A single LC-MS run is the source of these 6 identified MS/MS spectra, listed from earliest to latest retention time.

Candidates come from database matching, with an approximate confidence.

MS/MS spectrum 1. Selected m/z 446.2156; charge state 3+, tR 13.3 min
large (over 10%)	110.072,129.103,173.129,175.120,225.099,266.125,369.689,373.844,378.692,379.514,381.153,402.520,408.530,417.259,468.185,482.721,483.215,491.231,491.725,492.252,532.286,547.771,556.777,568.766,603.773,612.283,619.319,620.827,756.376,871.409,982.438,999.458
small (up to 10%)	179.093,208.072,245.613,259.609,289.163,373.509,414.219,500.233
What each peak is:
- y1, 175.120
- y2, 289.163
- y3, 417.259
- y4, 532.286
- y5, 619.319
- y6, 756.376
- y6^2+, 378.692
- y7, 871.409
- y8, 999.458
- y8^2+, 500.233
- y9^2+, 568.766
- y9^3+, 379.514
- y10^2+, 612.283
- y6-H2O^2+, 369.689
- y8-NH3, 982.438
- y8-H2O^2+, 491.231
- y8-NH3^2+, 491.725
- y10-NH3^2+, 603.773
- a2, 173.129
- internal-SH, 225.099
- internal-HQ, 266.125
- internal-HQD, 381.153
- internal-SHQD, 468.185
- H immonium, 110.072
Peptide candidates:
#1 ISHQDHSDKNR	90%
PTMs: none

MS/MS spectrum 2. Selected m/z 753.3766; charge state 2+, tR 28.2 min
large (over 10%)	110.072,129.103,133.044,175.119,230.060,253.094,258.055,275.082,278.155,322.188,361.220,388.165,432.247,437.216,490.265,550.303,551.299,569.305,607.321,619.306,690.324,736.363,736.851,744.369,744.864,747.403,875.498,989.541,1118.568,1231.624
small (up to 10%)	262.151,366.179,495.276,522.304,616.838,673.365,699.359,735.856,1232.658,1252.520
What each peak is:
- y1, 175.119
- y2, 262.151
- y3, 361.220
- y4, 490.265
- y5, 619.306
- y6, 747.403
- y7, 875.498
- y8, 989.541
- y8^2+, 495.276
- y9, 1118.568
- y11^2+, 673.365
- b2, 275.082
- b3, 388.165
- b2-NH3, 258.055
- a1, 133.044
- prec-H2O^2+, 744.369
- prec-NH3^2+, 744.864
Peptide candidates:
#1 C[Carbamidomethyl]NLENKKEEVSR	99%
PTMs: carbamidomethylation on C1

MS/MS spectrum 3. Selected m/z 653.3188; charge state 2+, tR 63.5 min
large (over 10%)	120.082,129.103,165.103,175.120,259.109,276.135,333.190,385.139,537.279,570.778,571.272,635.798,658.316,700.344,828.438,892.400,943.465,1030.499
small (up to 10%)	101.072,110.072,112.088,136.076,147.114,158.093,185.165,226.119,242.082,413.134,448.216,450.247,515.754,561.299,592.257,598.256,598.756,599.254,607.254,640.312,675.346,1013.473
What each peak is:
- y1, 175.120
- y3, 450.247
- y4, 537.279
- y5, 700.344
- y6, 828.438
- y7, 943.465
- y8, 1030.499
- y8^2+, 515.754
- b2, 276.135
- y1-NH3, 158.093
- y8-NH3, 1013.473
- y9-H2O^2+, 570.778
- y9-NH3^2+, 571.272
- b2-NH3, 259.109
- Q immonium, 101.072
- R-NH3 immonium, 112.088
- F immonium, 120.082
- Y immonium, 136.076
Peptide candidates:
#1 FQSDKYSFQR	99%
PTMs: none

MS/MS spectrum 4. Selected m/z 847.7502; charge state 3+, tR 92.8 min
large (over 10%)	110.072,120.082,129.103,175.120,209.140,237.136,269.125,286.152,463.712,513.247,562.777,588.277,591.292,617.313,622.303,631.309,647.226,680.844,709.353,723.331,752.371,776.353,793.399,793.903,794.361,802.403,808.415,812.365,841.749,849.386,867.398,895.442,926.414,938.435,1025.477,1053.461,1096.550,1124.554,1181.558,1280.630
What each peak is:
- y1, 175.120
- y7, 752.371
- y8, 867.398
- y9, 938.435
- y10, 1053.461
- y11, 1181.558
- y12, 1280.630
- y13^2+, 709.353
- y15^2+, 808.415
- b2, 286.152
- b8, 926.414
- b8^2+, 463.712
- b9, 1025.477
- b9^2+, 513.247
- b10, 1124.554
- b10^2+, 562.777
- b11^2+, 631.309
- b12^2+, 680.844
- b14^2+, 802.403
- b16^2+, 895.442
- y8-H2O, 849.386
- b2-NH3, 269.125
- b7-NH3, 794.361
- b11-H2O^2+, 622.303
- b14-H2O^2+, 793.399
- a10, 1096.550
- prec-H2O^3+, 841.749
- internal-VH-CO, 209.140
- internal-VH, 237.136
- H immonium, 110.072
- F immonium, 120.082
- b14-H2O^2+ isotope, 793.903
Peptide candidates:
#1 ERHPGSFDVVHVKDAN[Deamidated]GNSFATR	99%
PTMs: deamidation on N16

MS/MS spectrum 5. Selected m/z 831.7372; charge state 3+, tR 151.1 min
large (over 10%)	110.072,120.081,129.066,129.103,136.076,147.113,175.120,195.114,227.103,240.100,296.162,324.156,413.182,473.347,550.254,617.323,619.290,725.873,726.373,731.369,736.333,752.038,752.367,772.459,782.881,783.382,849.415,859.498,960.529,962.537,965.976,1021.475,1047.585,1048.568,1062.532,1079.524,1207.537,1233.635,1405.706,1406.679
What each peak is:
- y1, 147.113
- y4, 473.347
- y7, 772.459
- y8, 859.498
- y9, 960.529
- y10, 1047.585
- y12, 1233.635
- y12^2+, 617.323
- y18^2+, 965.976
- y21^3+, 752.038
- b2, 240.100
- y1-H2O, 129.103
- internal-PPE, 324.156
- internal-PEW, 413.182
- internal-PPEPE, 550.254
- internal-PPEPEW, 736.333
- internal-PEPEWI, 752.367
Peptide candidates:
#1 [Gln->pyro-Glu]-QQPPEPEWIGDGESTSPSDKVVK	90%
PTMs: cyclisation to pyroglutamate on the N-terminus

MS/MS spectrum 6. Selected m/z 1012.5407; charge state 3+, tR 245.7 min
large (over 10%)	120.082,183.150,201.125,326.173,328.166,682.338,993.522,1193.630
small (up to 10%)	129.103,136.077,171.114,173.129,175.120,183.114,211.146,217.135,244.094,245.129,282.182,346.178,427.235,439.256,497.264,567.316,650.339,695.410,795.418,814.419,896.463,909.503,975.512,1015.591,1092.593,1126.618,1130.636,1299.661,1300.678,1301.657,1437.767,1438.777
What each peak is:
- y1, 175.120
- y5, 682.338
- y6, 795.418
- y7, 896.463
- y8, 993.522
- y8^2+, 497.264
- y9, 1092.593
- y10, 1193.630
- y12, 1437.767
- b2, 201.125
- y8-H2O, 975.512
- b2-H2O, 183.114
- b3-H2O, 282.182
- a2, 173.129
- internal-PI-CO, 183.150
- internal-PI, 211.146
- internal-PF-CO, 217.135
- internal-DQ, 244.094
- internal-PF, 245.129
- internal-PID, 326.173
- internal-PFT-H2O, 328.166
- internal-PFT, 346.178
- internal-PIDL, 439.256
- internal-PIDLQ, 567.316
- internal-PIDLQK, 695.410
- F immonium, 120.082
- y12 isotope, 1438.777
Peptide candidates:
#1 ISVPIDLQKVDQFDPFTVPTISFIC[Carbamidomethyl]R	90%
PTMs: carbamidomethylation on C25

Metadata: Organism: Homo sapiens. Conditions of this sample: material: cell line; strain: IOSE397. Digested with trypsin. Method used for fragmentation: HCD.